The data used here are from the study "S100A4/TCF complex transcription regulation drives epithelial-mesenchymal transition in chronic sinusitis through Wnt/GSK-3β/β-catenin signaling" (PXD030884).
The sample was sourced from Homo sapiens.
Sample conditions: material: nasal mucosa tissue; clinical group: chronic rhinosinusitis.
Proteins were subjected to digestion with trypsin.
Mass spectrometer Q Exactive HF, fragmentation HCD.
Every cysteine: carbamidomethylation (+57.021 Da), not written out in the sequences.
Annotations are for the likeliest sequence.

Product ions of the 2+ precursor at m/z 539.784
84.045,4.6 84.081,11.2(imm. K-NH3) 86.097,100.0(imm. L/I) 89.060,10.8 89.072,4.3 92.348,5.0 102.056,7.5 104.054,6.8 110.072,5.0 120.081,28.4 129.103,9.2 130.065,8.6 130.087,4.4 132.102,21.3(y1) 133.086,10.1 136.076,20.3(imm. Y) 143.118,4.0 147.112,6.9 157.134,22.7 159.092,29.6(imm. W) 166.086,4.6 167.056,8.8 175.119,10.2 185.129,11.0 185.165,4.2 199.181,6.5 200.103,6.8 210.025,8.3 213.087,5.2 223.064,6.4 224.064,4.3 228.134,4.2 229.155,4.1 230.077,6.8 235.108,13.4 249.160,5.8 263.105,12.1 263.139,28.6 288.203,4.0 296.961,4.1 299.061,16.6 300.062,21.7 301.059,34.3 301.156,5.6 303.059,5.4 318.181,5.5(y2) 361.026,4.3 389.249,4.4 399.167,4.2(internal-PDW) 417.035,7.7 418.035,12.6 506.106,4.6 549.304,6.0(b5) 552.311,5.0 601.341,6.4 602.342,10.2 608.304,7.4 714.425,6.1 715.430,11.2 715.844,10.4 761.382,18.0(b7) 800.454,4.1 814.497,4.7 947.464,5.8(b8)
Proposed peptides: {"KVGYTPDWI": 0.35}